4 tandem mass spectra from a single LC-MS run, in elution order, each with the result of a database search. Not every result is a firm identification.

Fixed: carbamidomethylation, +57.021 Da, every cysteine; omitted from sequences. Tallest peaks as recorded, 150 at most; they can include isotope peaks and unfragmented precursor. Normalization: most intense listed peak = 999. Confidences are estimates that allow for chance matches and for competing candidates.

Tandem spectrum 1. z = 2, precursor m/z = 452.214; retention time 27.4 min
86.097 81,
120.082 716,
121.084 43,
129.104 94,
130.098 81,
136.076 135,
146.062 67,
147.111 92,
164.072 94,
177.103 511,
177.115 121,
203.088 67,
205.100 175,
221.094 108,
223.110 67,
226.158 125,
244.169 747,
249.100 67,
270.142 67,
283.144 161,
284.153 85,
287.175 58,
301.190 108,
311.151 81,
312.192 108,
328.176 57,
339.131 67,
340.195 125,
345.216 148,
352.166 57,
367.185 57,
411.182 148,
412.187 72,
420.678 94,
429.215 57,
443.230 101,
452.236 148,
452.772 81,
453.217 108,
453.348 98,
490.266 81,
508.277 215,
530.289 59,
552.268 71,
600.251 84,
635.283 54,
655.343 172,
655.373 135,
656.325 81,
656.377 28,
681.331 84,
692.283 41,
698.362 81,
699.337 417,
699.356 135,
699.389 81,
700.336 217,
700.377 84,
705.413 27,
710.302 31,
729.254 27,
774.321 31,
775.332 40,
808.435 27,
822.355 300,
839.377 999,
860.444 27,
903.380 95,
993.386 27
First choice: no confident match

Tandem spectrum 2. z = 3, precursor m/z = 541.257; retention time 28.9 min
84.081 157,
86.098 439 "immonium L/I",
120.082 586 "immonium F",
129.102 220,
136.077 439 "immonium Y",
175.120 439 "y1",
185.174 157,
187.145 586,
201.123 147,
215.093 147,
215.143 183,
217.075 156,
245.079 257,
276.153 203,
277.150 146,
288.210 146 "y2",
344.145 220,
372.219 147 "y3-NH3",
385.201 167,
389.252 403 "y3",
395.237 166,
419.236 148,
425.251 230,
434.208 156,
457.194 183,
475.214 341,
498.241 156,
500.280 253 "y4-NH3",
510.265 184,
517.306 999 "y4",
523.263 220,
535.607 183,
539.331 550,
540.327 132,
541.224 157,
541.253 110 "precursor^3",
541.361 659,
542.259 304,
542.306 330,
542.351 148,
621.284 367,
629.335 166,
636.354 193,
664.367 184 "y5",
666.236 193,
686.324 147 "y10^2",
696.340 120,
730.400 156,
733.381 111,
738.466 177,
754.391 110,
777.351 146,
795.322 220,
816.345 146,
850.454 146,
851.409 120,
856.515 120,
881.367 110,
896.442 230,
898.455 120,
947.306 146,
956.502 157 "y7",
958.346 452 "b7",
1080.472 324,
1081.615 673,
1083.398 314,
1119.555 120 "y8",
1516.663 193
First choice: YSDHYEYFQTIR (strong, 90%)
Explained intensity: 30%; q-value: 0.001

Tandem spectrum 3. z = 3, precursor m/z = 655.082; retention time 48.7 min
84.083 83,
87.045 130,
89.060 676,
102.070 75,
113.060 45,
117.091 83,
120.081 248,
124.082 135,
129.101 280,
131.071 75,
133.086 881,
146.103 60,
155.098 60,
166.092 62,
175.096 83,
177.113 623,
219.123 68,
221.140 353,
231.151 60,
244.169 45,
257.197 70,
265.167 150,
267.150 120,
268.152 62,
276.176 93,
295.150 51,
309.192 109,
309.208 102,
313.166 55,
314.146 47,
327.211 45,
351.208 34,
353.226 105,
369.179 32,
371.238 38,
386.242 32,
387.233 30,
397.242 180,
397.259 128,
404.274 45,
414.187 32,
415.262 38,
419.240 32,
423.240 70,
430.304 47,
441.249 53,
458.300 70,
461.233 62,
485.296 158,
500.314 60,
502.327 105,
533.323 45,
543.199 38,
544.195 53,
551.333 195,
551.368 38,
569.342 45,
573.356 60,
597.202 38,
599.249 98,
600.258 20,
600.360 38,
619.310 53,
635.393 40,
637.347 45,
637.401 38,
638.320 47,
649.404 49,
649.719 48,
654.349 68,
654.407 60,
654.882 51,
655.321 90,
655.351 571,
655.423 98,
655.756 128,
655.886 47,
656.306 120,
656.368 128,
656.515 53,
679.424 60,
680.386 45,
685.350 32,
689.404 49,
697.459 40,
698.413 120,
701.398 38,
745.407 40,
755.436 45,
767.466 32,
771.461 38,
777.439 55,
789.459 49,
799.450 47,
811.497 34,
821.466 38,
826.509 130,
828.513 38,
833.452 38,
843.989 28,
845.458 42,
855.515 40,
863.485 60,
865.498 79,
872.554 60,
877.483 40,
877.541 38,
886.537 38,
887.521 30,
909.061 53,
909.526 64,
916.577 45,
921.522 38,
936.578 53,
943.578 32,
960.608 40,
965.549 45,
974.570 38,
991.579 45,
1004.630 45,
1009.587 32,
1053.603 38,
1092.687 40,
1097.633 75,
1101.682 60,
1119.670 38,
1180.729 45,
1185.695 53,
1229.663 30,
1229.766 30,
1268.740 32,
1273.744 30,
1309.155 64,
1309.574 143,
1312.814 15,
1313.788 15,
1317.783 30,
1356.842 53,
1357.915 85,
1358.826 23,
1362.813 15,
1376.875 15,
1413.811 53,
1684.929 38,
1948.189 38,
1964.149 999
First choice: none found

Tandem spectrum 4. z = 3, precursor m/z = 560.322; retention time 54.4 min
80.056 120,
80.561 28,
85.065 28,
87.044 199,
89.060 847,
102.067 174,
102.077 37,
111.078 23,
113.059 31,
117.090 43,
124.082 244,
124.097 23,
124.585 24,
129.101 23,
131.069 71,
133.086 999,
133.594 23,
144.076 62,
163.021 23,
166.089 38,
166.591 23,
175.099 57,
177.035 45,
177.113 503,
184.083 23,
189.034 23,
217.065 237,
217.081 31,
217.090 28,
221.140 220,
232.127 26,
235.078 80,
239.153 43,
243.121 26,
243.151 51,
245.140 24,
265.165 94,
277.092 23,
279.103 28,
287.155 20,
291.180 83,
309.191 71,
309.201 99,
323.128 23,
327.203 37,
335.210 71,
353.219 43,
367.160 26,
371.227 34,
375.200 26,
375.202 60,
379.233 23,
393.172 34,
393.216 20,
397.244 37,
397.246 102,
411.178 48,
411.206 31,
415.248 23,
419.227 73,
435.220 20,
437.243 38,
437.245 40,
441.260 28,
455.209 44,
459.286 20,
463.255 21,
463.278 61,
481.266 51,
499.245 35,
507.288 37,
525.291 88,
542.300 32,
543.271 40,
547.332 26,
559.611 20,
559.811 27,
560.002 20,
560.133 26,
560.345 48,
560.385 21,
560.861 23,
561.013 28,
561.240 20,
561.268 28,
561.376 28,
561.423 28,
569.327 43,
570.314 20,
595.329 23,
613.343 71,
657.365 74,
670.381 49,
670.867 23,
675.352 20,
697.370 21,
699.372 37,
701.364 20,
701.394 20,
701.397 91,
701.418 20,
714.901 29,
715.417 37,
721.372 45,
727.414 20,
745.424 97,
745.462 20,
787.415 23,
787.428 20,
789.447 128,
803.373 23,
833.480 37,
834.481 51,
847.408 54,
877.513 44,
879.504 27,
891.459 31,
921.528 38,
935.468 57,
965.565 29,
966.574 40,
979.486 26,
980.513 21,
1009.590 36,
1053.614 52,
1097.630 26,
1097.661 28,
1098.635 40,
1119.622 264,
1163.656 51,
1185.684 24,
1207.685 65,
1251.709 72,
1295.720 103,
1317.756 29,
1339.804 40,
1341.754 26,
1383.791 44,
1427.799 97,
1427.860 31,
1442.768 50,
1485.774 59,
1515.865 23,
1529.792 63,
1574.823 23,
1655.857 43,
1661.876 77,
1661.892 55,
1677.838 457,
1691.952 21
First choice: unknown

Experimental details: The biological material was derived from Schistosoma haematobium. Protein digestion was performed with trypsin. Mass spectrometer: TripleTOF 5600.